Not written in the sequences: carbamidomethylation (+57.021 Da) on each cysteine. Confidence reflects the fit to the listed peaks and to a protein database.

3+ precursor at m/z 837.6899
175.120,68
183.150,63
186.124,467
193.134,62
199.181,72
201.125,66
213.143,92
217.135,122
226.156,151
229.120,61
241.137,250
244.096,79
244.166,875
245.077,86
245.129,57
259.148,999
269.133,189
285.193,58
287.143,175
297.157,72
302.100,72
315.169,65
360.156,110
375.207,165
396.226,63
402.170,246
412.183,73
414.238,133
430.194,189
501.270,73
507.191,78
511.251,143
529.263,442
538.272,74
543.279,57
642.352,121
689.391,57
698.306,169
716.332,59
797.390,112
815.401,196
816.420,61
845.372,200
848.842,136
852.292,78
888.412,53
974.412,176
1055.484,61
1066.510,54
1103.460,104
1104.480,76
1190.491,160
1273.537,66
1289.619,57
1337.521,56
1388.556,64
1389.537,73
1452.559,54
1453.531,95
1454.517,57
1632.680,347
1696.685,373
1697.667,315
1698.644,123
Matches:
1. (+42.01)-MLDEGKVPFDM(+15.99)SEEFCYMPK - 85%
2. none of these - 15%
PTMs: acetylation on the N-terminus and oxidation on M11
Theoretical neutral mass: 2510.0514 Da
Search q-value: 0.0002
Measured neutral mass: 2510.048 Da
Annotation:
- 186.12: int(GK)
- 201.13: int(LD-CO)
- 217.14: int(PF-CO)
- 226.16: y(2)-H2O
- 229.12: int(LD)
- 244.17: y(2)
- 245.08: int(DE)
- 245.13: int(PF)
- 259.15: a(2)
- 269.13: b(2)-H2O
- 285.19: int(GKV)
- 287.14: b(2)
- 297.16: int(EGK-H2O)
- 302.10: int(DEG)
- 315.17: int(EGK)
- 360.16: int(PFD)
- 375.21: y(3)
- 402.17: b(3)
- 414.24: int(EGKV)
- 430.19: int(DEGK)
- 507.19: int(PFDM(+15.99))
- 538.27: y(4)
- 698.31: y(5)
- 716.33: b(6)
- 797.39: b(7)-H2O
- 815.40: b(7)
- 845.37: y(6)
- 848.84: y(13)^2
- 974.41: y(7)
- 1103.46: y(8)
- 1190.49: y(9)
- 1337.52: y(10)
- 1388.56: y(11)-CH4SO
- 1452.56: y(11)
- 1632.68: y(13)-CH4SO
- 1696.69: y(13)

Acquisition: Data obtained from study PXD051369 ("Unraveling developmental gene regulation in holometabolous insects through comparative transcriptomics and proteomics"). The material is from Bombyx mori. Experimental condition: material: whole animal; time: pupa, day 3 post-pupation; stage: pupa. Enzyme: trypsin. Spectra were recorded on Orbitrap Exploris 480 using HCD fragmentation.